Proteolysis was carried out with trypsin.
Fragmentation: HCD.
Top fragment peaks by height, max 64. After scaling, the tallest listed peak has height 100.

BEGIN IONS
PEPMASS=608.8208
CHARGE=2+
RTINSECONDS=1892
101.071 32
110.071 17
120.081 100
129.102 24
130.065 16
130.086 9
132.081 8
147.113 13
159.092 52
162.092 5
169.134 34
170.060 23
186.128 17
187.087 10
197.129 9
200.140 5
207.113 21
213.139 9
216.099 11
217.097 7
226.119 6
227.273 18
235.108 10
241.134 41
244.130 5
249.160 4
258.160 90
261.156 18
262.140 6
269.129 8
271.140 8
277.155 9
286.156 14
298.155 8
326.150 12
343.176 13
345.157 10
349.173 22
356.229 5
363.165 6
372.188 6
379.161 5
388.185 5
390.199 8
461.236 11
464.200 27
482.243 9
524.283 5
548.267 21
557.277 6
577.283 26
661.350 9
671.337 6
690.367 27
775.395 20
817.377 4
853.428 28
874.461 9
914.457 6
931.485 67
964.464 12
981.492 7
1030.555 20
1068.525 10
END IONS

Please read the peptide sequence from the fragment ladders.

Precursor neutral mass is 1215.627 Da (m/z 608.8208, charge state 2+).

y series (read from the C-terminus; start 19.018, water plus a proton):
y1 147.113: +128.095 = K
y2 261.156: +114.043 = N
y3 390.199: +129.043 = E
y4 461.236: +71.037 = A
y5 548.267: +87.031 = S
y6 661.350: +113.083 = L/I
y7 775.395: +114.045 = N
y8 874.461: +99.066 = V
y9 931.485: +57.024 = G
y10 1030.555: +99.070 = V
Step from the last y ion to MH+: 186.08 = W

b series, N-terminal end first, starting from the mass of a proton (1.007):
b2 286.156: +285.149 = possibly E + R, or V + W (order not shown)
b3 343.176: +57.020 = G

The sequence assigned to this spectrum is WVGVNLSAENK, and its computed mass is 1215.625 Da. The mass differences alone cannot distinguish L from I.

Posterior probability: 99%
Peak labels: 129.102 -> y_1-H2O, 130.086 -> y_1-NH3, 147.113 -> y_1, 159.092 -> Imm-W, 244.130 -> y_2-NH3, 258.160 -> a_2, 261.156 -> y_2, 271.140 -> int GVN, 286.156 -> b_2, 343.176 -> b_3, 372.188 -> y_3-H2O, 390.199 -> y_3, 461.236 -> y_4, 548.267 -> y_5, 661.350 -> y_6, 775.395 -> y_7, 874.461 -> y_8, 914.457 -> y_9-NH3, 931.485 -> y_9, 1030.555 -> y_10